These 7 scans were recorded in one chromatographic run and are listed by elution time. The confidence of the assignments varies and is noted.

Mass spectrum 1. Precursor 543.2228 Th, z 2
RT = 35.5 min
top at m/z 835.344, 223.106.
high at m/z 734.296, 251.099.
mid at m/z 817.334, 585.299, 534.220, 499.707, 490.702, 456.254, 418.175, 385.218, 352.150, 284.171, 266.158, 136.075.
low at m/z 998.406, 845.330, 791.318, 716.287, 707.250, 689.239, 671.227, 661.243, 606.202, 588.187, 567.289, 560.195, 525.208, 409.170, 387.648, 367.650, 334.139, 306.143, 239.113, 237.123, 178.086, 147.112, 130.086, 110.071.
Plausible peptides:
  SYTNDDDQK 65%
Matched peaks: 130.086 [y1-NH3], 136.075 [imm(Y)], 147.112 [y1], 223.106 [a2], 334.139 [b3-H2O], 352.150 [b3], 367.650 [y6++], 409.170 [y7-H2O++], 418.175 [y7++], 490.702 [y8-H2O++], 499.707 [y8++], 534.220 [precursor-H2O++], 716.287 [y6-H2O], 734.296 [y6], 817.334 [y7-H2O], 835.344 [y7], 998.406 [y8]

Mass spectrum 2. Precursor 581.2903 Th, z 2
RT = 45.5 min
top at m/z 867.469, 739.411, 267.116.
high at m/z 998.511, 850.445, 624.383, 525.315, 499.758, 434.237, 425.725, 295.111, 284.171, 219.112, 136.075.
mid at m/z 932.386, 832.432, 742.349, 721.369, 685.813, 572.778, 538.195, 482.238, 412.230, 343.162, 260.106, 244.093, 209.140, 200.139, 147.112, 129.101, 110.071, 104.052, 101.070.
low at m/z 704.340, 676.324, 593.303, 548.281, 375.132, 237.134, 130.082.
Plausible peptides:
  YMQDVLQHK 99%
Elemental formula: C51H80N14O15S
Share of listed intensity explained: 84%
Matched peaks: 101.070 [imm(Q)], 104.052 [imm(M)], 110.071 [imm(H)], 129.101 [y1-H2O], 136.075 [imm(Y)], 147.112 [y1], 244.093 [int(QD)], 260.106 [int(MQ)], 267.116 [a2], 284.171 [y2], 295.111 [b2], 343.162 [int(QDV)], 375.132 [int(MQD)], 412.230 [y3], 425.725 [y7-NH3++], 434.237 [y7++], 499.758 [y8++], 525.315 [y4], 538.195 [b4], 572.778 [precursor-NH3++], 624.383 [y5], 739.411 [y6], 850.445 [y7-NH3], 867.469 [y7], 998.511 [y8]

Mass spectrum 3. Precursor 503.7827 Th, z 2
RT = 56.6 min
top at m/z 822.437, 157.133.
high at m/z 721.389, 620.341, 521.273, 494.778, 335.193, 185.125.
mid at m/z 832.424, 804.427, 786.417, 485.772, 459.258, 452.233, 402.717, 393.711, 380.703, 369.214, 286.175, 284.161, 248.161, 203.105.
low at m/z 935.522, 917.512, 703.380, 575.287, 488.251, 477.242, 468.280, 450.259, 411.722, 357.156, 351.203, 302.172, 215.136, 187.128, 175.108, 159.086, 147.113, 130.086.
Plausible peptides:
  ALTTVWSTK 99%
Elemental formula: C46H75N11O14
Share of listed intensity explained: 81%
Matched peaks: 130.086 [y1-NH3], 147.113 [y1], 157.133 [a2], 175.108 [int(TT-CO)], 203.105 [int(TT)], 248.161 [y2], 284.161 [int(TTV-H2O)], 286.175 [b3], 302.172 [int(TTV)], 335.193 [y3], 369.214 [b4-H2O], 402.717 [y7-H2O++], 411.722 [y7++], 459.258 [y8-H2O++], 468.280 [b5-H2O], 488.251 [int(TTVW)], 494.778 [precursor-H2O++], 521.273 [y4], 620.341 [y5], 703.380 [y6-H2O], 721.389 [y6], 804.427 [y7-H2O], 822.437 [y7], 917.512 [y8-H2O], 935.522 [y8]

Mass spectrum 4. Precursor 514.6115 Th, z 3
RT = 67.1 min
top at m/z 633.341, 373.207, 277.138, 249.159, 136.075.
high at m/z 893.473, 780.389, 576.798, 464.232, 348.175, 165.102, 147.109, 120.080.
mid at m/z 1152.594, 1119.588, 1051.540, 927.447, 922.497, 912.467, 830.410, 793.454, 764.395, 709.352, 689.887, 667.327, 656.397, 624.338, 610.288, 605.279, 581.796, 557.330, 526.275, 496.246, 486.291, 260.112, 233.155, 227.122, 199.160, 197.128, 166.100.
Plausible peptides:
  YILTEEHVAIPEK 99%
Elemental formula: C71H112N16O22
Share of listed intensity explained: 53%
Matched peaks: 136.075 [imm(Y)], 249.159 [a2], 373.207 [y3], 486.291 [y4], 526.275 [y9++], 557.330 [y5], 576.798 [y10++], 624.338 [y11-H2O++], 633.341 [y11++], 656.397 [y6], 689.887 [y12++], 793.454 [y7], 922.497 [y8], 1051.540 [y9], 1152.594 [y10]

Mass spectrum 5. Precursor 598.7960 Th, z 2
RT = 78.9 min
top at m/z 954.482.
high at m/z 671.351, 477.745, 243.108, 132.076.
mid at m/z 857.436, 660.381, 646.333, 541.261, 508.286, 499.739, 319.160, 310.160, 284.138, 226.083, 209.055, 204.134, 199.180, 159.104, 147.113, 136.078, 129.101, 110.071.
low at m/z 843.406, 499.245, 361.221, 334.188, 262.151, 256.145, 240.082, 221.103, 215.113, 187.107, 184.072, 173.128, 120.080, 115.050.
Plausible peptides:
  NQPWYFVSR 99%
Elemental formula: C57H77N15O14
Share of listed intensity explained: 63%
Matched peaks: 120.080 [imm(F)], 136.078 [imm(Y)], 187.107 [int(VS)], 215.113 [a2], 226.083 [b2-NH3], 243.108 [b2], 256.145 [int(PW-CO)], 262.151 [y2], 284.138 [int(PW)], 361.221 [y3], 477.745 [y7++], 508.286 [y4], 671.351 [y5], 857.436 [y6], 954.482 [y7]

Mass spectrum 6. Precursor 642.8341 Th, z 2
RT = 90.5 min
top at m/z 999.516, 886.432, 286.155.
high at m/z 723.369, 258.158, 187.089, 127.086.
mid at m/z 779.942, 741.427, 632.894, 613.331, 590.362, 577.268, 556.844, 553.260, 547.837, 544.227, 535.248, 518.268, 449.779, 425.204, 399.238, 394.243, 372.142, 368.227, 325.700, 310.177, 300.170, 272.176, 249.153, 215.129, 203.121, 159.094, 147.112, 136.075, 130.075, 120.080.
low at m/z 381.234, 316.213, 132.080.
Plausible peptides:
  VWLYGIQDYK 99%
Elemental formula: C63H89N13O16
Share of listed intensity explained: 70%
Matched peaks: 136.075 [imm(Y)], 147.112 [y1], 159.094 [imm(W)], 258.158 [a2], 272.176 [int(WL-CO)], 286.155 [b2], 300.170 [int(WL)], 310.177 [y2], 381.234 [b3-H2O], 399.238 [b3], 425.204 [y3], 535.248 [y4-H2O], 553.260 [y4], 723.369 [y6], 886.432 [y7], 999.516 [y8]

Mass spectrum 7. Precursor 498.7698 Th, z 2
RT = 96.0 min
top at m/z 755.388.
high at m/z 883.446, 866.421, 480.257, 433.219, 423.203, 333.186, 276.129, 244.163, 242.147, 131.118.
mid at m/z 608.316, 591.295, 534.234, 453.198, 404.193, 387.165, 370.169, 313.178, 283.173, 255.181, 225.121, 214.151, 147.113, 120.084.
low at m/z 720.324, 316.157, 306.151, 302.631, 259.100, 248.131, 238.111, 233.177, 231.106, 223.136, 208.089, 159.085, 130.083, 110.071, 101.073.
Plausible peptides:
  IQFQFWK 99%
Elemental formula: C51H69N11O10
Share of listed intensity explained: 68%
Matched peaks: 147.113 [y1], 214.151 [a2], 225.121 [b2-NH3], 242.147 [b2], 333.186 [y2], 404.193 [int(QFQ)], 423.203 [int(FQF)], 480.257 [y3], 591.295 [y4-NH3], 608.316 [y4], 755.388 [y5], 866.421 [y6-NH3], 883.446 [y6]

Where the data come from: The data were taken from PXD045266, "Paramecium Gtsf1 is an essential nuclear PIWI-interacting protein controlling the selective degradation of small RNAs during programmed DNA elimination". Derived from Paramecium triaurelia. The sample: strain: 51; material: whole cells; time: about 1.5 h before onset of autogamy; extract: anti-FLAG immunoprecipitation. The protease used was trypsin. Spectrometer: LTQ Orbitrap Elite.